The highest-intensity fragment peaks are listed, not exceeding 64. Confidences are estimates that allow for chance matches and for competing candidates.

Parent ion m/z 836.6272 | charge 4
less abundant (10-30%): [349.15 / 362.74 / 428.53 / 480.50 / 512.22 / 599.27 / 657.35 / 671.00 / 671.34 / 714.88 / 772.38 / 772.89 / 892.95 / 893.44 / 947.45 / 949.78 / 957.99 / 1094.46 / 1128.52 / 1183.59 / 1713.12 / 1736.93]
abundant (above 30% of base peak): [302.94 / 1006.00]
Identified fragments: y10²⁺ at 657.35; y11²⁺ at 714.88; y12²⁺ at 772.38; y14²⁺ at 892.95; y16²⁺ at 1006.00; y16³⁺ at 671.00; b3 at 349.15; b4 at 512.22
Interpretation: NSFYMGTC(+57.02)QDEPEQLDDWNRIAELQQR
Certainty: 90%
Chemical formula: C141H211N41O50S2 | Explained intensity: 43% | Protein match: Nuclear mitotic apparatus protein 1 (NUMA1, Q14980) | Location: 1900-1926 | Measured neutral mass: 3342.480 Da | Order taken from the database: N1-F3, M5-E11, P12-E13, Q14-L15, W18-R27

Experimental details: The origin of the sample is Homo sapiens. Affinity purification–mass spectrometry to identify interaction partners of the histone acetyltransferase KAT6A. FLAG-HA-tagged wild-type KAT6A, a winged helix WH1 KQ-AA DNA-binding mutant and a FLAG-HA-GFP control were stably expressed in HEK293 cells and immunoprecipitated, in biological triplicates. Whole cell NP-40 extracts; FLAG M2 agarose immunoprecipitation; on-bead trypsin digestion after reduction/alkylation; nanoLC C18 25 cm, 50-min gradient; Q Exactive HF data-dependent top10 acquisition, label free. Experimental condition: strain: HEK293; material: cells; extract: FLAG immunoprecipitation. The protease here was trypsin. Data were collected with HCD fragmentation on Q Exactive HF.